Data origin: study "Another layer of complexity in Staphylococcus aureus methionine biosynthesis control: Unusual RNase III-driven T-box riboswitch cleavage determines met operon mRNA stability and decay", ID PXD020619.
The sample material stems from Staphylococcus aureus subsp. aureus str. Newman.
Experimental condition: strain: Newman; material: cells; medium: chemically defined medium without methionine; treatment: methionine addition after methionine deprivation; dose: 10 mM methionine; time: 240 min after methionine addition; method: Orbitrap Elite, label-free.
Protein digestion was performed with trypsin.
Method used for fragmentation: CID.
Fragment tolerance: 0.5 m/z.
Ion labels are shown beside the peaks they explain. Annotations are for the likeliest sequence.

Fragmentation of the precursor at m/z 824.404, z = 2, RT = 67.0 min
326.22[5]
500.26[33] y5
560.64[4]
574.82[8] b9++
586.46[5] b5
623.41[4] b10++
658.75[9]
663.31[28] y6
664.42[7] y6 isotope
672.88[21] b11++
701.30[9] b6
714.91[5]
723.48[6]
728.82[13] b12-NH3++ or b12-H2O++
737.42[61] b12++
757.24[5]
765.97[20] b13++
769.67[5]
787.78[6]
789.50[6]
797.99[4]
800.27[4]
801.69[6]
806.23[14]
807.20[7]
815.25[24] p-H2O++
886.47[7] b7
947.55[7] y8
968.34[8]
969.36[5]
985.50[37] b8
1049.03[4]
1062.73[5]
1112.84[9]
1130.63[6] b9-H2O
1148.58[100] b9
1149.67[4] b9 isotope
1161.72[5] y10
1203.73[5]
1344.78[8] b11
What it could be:
#1 HGYEVDK(cam)VYPVEGV - highly likely
Modified residues: carbamidomethylation on K7
Formula: C75H110N18O24
Monoisotopic mass: 1646.7940 Da
Matched intensity: 77%
Bonds covered: 10 of 13
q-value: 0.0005
Protein's organism: Staphylococcus aureus
Observed mass: 1646.793 Da
Order taken from the database: H1-E4